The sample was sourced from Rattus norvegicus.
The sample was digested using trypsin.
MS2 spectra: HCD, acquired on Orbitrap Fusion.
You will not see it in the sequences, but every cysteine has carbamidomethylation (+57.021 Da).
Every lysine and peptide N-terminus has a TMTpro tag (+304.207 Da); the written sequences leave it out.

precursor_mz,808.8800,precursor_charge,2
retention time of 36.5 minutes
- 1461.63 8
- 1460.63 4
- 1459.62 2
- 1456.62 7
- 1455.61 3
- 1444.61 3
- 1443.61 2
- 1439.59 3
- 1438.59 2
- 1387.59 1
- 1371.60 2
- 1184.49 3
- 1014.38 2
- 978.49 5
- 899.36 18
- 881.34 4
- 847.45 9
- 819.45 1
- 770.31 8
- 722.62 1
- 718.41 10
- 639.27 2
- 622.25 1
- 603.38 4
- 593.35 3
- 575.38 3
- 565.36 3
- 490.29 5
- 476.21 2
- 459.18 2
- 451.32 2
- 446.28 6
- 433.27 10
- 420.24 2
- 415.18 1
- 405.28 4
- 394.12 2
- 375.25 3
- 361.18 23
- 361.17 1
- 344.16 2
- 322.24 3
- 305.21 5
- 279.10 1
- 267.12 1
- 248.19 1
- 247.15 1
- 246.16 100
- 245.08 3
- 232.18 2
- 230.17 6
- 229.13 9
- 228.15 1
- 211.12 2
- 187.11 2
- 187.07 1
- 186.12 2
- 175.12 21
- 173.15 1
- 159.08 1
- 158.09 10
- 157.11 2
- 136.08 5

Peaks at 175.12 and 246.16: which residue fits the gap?
The two peaks differ by 71.04; this matches alanine (A), residue mass 71.04.

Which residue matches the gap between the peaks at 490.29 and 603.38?
The difference is 113.09, which corresponds to leucine or isoleucine (L/I), residue mass 113.08.

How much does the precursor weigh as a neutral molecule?
1615.745 Da, i.e. (m/z − 1.00728) × 2.

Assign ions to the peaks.
y1: 175.12
y2: 246.16
y3: 361.18
y4: 476.21
y5: 639.27
y6: 770.31
y7: 899.36
y8: 1014.38
y10: 1184.49
b1: 433.27
b2: 490.29
b3: 603.38
b4: 718.41
b5: 847.45
b6: 978.49
b9: 1371.60
y1-H2O: 157.11
y1-NH3: 158.09
y2-H2O: 228.15
y2-NH3: 229.13
y3-NH3: 344.16
y4-NH3: 459.18
y5-NH3: 622.25
y7-H2O: 881.34
a1: 405.28
a3: 575.38
a5: 819.45
int DA-CO: 159.08
int DA: 187.07
int DE: 245.08
int YD: 279.10
int YDD: 394.12
int GLDE: 415.18
immonium Y: 136.08
whole tag: 305.21

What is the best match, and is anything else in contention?
QGLDEMYDDAR 99%